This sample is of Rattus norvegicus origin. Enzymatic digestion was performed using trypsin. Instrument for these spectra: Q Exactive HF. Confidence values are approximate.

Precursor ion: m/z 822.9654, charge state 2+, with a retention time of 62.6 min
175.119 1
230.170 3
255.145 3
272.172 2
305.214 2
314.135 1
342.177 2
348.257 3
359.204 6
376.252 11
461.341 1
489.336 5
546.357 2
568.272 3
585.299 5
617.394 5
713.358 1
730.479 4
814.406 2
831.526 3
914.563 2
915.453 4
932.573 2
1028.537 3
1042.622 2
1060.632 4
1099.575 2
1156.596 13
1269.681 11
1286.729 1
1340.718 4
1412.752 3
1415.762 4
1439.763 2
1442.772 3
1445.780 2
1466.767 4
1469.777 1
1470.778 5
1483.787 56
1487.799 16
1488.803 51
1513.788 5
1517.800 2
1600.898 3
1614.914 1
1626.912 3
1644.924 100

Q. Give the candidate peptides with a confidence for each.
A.
1) [TMTpro]-AIGALTTQPESPR (prob. 0.99)

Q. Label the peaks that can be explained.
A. [(175.12, "y1"), (255.15, "y2-NH3"), (272.17, "y2"), (305.21, "cleaved tag"), (314.14, "internal PES"), (342.18, "y3-NH3"), (348.26, "a1"), (359.20, "y3"), (376.25, "b1"), (461.34, "a2"), (489.34, "b2"), (546.36, "b3"), (568.27, "y5-NH3"), (585.30, "y5"), (617.39, "b4"), (713.36, "y6"), (730.48, "b5"), (814.41, "y7"), (831.53, "b6"), (914.56, "b7-H2O"), (915.45, "y8"), (932.57, "b7"), (1028.54, "y9"), (1042.62, "b8-H2O"), (1060.63, "b8"), (1099.58, "y10"), (1156.60, "y11"), (1269.68, "y12"), (1286.73, "b10"), (1644.92, "parent")]

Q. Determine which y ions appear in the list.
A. y1, y2, y3, y5, y6, y7, y8, y9, y10, y11 and y12.

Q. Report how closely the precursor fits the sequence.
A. The mass error is -0.3 ppm, as the calculated m/z is 822.9656.

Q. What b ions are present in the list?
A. b1, b2, b3, b4, b5, b6, b7, b8 and b10.

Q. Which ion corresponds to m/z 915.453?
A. The ion y8 accounts for m/z 915.453: the last 8 residues (TTQPESPR), charge 1+.